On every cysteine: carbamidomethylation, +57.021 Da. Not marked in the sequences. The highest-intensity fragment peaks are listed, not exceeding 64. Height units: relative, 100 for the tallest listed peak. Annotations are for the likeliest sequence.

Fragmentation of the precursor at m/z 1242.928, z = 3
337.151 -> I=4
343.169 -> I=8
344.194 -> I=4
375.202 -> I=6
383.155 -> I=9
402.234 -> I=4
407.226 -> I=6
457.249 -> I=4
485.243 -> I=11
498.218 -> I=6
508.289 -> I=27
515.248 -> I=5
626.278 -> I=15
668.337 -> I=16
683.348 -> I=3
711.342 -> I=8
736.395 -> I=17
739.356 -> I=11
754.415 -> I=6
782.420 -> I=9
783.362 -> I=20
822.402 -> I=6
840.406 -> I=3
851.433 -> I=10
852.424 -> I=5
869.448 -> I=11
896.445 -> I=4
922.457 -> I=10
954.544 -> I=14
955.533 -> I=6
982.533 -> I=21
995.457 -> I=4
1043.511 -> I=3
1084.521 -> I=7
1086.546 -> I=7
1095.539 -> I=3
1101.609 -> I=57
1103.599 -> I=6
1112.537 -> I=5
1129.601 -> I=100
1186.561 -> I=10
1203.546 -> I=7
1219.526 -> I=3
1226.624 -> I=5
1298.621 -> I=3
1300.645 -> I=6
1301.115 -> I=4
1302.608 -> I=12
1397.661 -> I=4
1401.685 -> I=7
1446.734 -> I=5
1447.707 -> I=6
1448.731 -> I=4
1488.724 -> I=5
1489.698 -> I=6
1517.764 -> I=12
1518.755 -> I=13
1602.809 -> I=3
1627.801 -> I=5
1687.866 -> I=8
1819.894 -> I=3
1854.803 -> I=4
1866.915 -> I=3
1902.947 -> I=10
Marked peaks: {"y(4)": 508.289, "y(6)": 736.395, "y(7)": 851.433, "y(8)": 922.457, "y(10)": 1186.561, "y(12)": 1446.734, "y(13)": 1517.764, "y(15)": 1687.866, "y(17)": 1902.947, "b(4)-H2O": 383.155, "b(7)-H2O": 711.342, "b(12)-H2O": 1298.621, "y(13) M+1": 1518.755}
Putative peptide: EVGDLNTCNLVTDAQGHSQGIAFLTYADIDGIYR (confidence 0.90)
Matched intensity: 23%
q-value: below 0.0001
Neutral mass: 3725.762 Da

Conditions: Biological source: Schistosoma mansoni. Protein digestion was performed with trypsin.